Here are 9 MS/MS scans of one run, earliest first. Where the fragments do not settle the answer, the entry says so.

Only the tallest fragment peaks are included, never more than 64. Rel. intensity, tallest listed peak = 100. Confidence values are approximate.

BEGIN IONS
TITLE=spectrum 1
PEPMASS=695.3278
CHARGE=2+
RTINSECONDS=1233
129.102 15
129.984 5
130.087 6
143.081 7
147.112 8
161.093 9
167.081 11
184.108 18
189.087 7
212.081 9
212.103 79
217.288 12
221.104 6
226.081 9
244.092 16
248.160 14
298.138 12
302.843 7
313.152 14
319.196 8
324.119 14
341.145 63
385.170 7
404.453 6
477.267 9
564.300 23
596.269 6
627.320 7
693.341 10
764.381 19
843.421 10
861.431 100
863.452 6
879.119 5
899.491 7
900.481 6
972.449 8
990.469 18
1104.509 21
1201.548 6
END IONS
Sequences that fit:
* STPNEPAESGTATK [0.99]
Fragment ions: 861.431 y9 | 212.103 int PN | 341.145 int PNE | 564.300 y6 | 1104.509 y11 | 764.381 y8 | 990.469 y10 | 184.108 int PN-CO | 244.092 int NE | 129.102 y1-H2O | 248.160 y2 | 313.152 int TPN | 298.138 int EPA | 843.421 y9-H2O | 693.341 y7 | 477.267 y5 | 226.081 int NE-H2O | 161.093 a2 | 972.449 y10-H2O | 319.196 y3 | 147.112 y1 | 189.087 b2 | 385.170 int PAES | 1201.548 y12 | 130.087 y1-NH3

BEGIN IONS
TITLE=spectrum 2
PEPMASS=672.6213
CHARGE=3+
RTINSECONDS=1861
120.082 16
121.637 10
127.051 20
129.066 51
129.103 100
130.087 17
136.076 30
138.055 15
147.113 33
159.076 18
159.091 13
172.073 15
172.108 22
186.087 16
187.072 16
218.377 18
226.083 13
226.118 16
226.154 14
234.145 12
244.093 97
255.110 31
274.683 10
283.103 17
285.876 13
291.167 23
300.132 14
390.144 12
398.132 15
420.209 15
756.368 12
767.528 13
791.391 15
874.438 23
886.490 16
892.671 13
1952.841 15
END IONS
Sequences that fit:
* AGDAGNGADYWM[Oxidation]SRQEGSK [0.90]
Fragment ions: 129.103 y1-H2O | 244.093 b3 | 129.066 b2 | 147.113 y1 | 136.076 Imm-Y | 291.167 y3 | 874.438 y8-CH4SO | 130.087 y1-NH3 | 420.209 y4 | 300.132 int AGNG | 159.091 Imm-W | 226.083 b3-H2O | 234.145 y2

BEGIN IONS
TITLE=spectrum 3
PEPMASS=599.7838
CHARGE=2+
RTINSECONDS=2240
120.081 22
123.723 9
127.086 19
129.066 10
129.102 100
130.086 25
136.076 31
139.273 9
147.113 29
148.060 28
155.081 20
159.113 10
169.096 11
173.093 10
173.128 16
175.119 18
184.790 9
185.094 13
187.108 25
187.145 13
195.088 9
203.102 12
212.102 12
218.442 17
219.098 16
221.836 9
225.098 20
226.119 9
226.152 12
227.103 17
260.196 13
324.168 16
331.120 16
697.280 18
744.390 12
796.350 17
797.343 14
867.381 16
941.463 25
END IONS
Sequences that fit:
* SHVDEEVAIAE [0.99]
Fragment ions: 148.060 y1 | 225.098 b2 | 697.280 b6 | 796.350 b7 | 219.098 y2 | 324.168 b3 | 867.381 b8

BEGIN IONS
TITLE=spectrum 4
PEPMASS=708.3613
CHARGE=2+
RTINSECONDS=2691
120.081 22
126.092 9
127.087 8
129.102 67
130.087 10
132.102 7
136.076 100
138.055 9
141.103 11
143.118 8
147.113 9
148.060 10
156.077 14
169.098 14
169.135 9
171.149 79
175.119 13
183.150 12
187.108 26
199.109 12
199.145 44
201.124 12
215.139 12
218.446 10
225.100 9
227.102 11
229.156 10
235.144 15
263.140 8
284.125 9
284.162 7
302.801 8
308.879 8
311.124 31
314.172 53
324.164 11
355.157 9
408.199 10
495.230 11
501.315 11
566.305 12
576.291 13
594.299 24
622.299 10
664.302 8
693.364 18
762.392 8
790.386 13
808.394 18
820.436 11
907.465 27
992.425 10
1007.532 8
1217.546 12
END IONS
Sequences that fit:
* VVDVGGGVHSVVYE [0.70]
Fragment ions: 136.076 Imm-Y | 171.149 a2 | 314.172 b3 | 199.145 b2 | 311.124 y2 | 907.465 b10 | 820.436 b9 | 324.164 int VHS | 148.060 y1

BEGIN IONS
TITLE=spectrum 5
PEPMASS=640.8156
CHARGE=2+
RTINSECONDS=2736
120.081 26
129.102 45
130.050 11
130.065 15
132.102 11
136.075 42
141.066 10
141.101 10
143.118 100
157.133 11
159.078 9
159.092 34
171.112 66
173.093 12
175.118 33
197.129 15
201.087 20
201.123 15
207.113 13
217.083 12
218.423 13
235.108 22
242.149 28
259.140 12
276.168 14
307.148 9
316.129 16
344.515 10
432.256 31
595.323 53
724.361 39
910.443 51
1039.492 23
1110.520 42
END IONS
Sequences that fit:
* AVAEWEYGVTR [0.99]
Fragment ions: 143.118 a2 | 171.112 b2 | 595.323 y5 | 910.443 y7 | 1110.520 y9 | 136.075 Imm-Y | 724.361 y6 | 159.092 Imm-W | 175.118 y1 | 432.256 y4 | 242.149 b3 | 1039.492 y8 | 201.087 int AE | 316.129 int EW | 201.123 int VT | 276.168 y2 | 259.140 y2-NH3 | 173.093 int AE-CO

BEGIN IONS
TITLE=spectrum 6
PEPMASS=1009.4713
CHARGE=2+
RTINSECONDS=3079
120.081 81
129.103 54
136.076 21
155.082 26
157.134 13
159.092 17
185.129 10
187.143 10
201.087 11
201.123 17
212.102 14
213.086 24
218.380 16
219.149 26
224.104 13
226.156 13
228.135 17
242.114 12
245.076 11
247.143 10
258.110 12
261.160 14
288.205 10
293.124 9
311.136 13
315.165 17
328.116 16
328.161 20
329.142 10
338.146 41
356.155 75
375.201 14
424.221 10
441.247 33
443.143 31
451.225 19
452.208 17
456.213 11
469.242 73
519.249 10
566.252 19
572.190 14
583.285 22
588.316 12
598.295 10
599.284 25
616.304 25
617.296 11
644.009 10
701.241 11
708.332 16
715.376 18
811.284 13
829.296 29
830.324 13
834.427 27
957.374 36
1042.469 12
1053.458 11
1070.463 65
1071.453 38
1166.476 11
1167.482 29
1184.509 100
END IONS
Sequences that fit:
* KPDDDEEGAINPGSNLFVT [0.85]
Fragment ions: 1184.509 b11 | 120.081 Imm-F | 356.155 int NPGS | 469.242 int PGSNL | 1070.463 b10 | 957.374 b9 | 443.143 int PDDD | 1167.482 b11-NH3 | 834.427 y8 | 315.165 int SNL | 201.123 y2-H2O | 328.116 int PDD | 375.201 int NLF | 224.104 int PGS-H2O | 226.156 b2 | 242.114 int PGS | 258.110 int EGA | 1042.469 a10 | 1166.476 b11-H2O | 456.213 b4

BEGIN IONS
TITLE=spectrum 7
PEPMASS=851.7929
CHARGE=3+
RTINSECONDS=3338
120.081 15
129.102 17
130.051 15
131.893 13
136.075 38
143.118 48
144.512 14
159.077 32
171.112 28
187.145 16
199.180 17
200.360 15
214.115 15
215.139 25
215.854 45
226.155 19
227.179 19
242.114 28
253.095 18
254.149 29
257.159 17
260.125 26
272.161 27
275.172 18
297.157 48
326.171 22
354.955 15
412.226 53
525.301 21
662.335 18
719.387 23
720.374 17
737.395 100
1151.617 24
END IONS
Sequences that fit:
* GLTGTLIEAPAQLHDISVPLDHQK [0.90]
Fragment ions: 737.395 y6 | 412.226 y3 | 143.118 a2 | 297.157 int PAQ | 159.077 int TG | 254.149 b3-H2O | 171.112 b2 | 242.114 int TGT-H2O | 272.161 b3 | 260.125 int TGT | 215.139 int LT | 1151.617 y10 | 719.387 y6-H2O | 326.171 int PLD | 525.301 b6-H2O | 275.172 y2 | 253.095 int HD | 257.159 y2-H2O | 720.374 y6-NH3 | 129.102 y1-H2O | 187.145 int LT-CO

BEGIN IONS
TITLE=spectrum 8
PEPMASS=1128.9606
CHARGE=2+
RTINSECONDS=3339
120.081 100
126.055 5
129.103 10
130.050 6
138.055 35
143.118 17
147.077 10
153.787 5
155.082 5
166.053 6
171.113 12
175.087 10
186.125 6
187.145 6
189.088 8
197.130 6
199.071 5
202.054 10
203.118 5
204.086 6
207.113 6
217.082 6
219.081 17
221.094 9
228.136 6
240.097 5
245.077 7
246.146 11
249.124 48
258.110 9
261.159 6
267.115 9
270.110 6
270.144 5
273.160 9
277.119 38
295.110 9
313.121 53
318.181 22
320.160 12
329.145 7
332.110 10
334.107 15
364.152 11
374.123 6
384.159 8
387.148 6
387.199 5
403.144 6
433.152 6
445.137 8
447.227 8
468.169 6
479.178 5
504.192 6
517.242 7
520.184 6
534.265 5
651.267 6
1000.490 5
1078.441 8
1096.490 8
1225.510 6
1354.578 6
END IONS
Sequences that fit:
* GLFESFDGKDEESTSEDAM[Oxidation]F [0.90]
Fragment ions: 120.081 Imm-F | 313.121 y2 | 249.124 y2-CH4SO | 318.181 b3 | 143.118 a2 | 334.107 int DAM[Oxidation] | 171.113 b2 | 320.160 y3-CH4SO | 364.152 int FES | 332.110 int SED | 295.110 y2-H2O | 447.227 b4 | 1096.490 b10 | 384.159 y3 | 1354.578 b12 | 374.123 int DEE | 403.144 int SEDA | 651.267 y6-CH4SO | 479.178 int ESFD | 534.265 b5

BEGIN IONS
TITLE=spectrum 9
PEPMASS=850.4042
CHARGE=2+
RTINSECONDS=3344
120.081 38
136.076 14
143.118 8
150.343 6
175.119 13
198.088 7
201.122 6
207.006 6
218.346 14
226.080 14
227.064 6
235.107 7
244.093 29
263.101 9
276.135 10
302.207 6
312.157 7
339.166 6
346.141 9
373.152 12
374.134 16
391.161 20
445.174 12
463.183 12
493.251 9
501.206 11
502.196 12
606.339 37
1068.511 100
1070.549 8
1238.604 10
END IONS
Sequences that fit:
* QDFAGIPSYDLGFNR [0.99]
Fragment ions: 1068.511 y9 | 120.081 Imm-F | 606.339 y5 | 244.093 b2 | 391.161 b3 | 374.134 b3-NH3 | 136.076 Imm-Y | 226.080 b2-H2O | 175.119 y1 | 463.183 int PSYD | 373.152 b3-H2O | 445.174 b4-NH3 | 502.196 b5-NH3 | 501.206 b5-H2O | 276.135 int FAG | 1238.604 y11 | 263.101 int DF | 493.251 y4 | 235.107 int DF-CO | 227.064 b2-NH3

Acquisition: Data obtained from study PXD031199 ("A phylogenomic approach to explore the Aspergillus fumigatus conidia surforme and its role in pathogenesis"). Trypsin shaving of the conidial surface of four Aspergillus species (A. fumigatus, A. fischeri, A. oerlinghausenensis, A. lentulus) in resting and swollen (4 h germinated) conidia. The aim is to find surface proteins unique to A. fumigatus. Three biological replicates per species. Protease for the digest: trypsin. MS instrument: Q Exactive HF.